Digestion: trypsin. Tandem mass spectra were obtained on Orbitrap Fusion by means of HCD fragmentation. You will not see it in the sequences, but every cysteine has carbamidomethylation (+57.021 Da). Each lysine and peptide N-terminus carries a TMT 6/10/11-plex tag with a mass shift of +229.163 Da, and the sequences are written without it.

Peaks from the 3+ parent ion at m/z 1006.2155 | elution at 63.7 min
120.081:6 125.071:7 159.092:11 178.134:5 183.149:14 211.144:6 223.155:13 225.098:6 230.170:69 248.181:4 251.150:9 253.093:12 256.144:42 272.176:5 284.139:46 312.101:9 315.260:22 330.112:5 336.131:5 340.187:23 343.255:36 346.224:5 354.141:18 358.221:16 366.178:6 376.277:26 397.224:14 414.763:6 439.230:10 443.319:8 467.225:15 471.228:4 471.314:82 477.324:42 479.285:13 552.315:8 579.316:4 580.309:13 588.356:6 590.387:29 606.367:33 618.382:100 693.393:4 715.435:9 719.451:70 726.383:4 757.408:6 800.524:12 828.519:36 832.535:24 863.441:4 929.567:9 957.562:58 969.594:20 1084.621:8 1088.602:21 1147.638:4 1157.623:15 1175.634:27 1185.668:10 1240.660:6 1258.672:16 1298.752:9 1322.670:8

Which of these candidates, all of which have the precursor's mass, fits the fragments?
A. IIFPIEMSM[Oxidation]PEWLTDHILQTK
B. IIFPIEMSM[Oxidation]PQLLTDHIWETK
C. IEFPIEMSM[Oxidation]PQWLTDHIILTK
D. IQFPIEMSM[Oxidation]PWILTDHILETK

IQFPIEMSM[Oxidation]PWILTDHILETK (D). Matched ions (b and y): 3 for A, 7 for B, 3 for C and 18 for D.

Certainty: 0.99
What each peak is:
* 120.081 = imm. F
* 159.092 = imm. W
* 183.149 = internal PI-CO
* 211.144 = internal PI
* 223.155 = internal HI-CO
* 225.098 = internal DH-CO
* 230.170 = tag ion
* 251.150 = internal HI
* 253.093 = internal DH
* 256.144 = internal PW-CO
* 284.139 = internal PW
* 315.260 = a1
* 336.131 = internal TDH-H2O
* 340.187 = internal PIE
* 343.255 = b1
* 354.141 = internal TDH
* 366.178 = internal DHI
* 376.277 = y1
* 397.224 = internal PWI
* 443.319 = a2
* 467.225 = internal LTDH
* 471.228 = internal PIEM
* 471.314 = b2
* 477.324 = y2
* 588.356 = y3-H2O
* 590.387 = a3
* 606.367 = y3
* 618.382 = b3
* 715.435 = b4
* 719.451 = y4
* 726.383 = internal PWILTD
* 800.524 = a5
* 828.519 = b5
* 832.535 = y5
* 929.567 = a6
* 957.562 = b6
* 969.594 = y6
* 1084.621 = y7
* 1088.602 = b7
* 1147.638 = a8
* 1157.623 = b8-H2O
* 1175.634 = b8
* 1185.668 = y8
* 1258.672 = b9-CH4SO
* 1298.752 = y9
* 1322.670 = b9